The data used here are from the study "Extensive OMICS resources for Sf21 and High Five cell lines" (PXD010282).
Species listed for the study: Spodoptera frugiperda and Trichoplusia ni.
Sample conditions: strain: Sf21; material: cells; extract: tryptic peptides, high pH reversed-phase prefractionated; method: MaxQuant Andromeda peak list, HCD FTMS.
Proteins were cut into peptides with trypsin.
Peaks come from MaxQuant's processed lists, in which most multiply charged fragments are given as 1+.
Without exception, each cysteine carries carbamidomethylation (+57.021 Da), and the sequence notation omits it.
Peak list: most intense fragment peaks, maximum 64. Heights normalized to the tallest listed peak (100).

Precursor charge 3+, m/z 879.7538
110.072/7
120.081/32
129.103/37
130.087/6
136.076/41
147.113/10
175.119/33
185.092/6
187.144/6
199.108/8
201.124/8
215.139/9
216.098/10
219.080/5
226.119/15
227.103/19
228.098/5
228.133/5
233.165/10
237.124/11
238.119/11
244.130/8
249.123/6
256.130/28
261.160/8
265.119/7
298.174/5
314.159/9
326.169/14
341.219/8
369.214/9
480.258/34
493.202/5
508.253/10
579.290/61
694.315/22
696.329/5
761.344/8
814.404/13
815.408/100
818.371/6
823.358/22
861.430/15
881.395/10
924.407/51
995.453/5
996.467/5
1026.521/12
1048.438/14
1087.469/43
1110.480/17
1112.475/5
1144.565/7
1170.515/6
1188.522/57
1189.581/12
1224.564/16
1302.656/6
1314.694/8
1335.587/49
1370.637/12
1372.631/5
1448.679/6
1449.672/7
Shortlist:
- DKKPEVSQNYLFTYTEDAGFER, high
Chemical formula: C118H173N29O40
Bond coverage: 13 of 21
Fragment annotation:
m/z 120.081: immonium F
m/z 136.076: immonium Y
m/z 175.119: y1+
m/z 216.098: int(SQ)
m/z 226.119: y3++
m/z 227.103: b2-NH3+
m/z 233.165: int(LF-CO)
m/z 237.124: int(TY-CO)
m/z 244.130: b2+
m/z 249.123: int(FT)
m/z 261.160: int(LF)
m/z 265.119: int(TY)
m/z 326.169: int(PEV)
m/z 493.202: int(SQNY)
m/z 508.253: y4+
m/z 579.290: y5+
m/z 694.315: y6+
m/z 823.358: y7+
m/z 924.407: y8+
m/z 1026.521: b9+
m/z 1087.469: y9+
m/z 1170.515: y10-H2O+
m/z 1188.522: y10+
m/z 1189.581: b10+
m/z 1335.587: y11+
m/z 1448.679: y12+
m/z 1449.672: y12+ 13C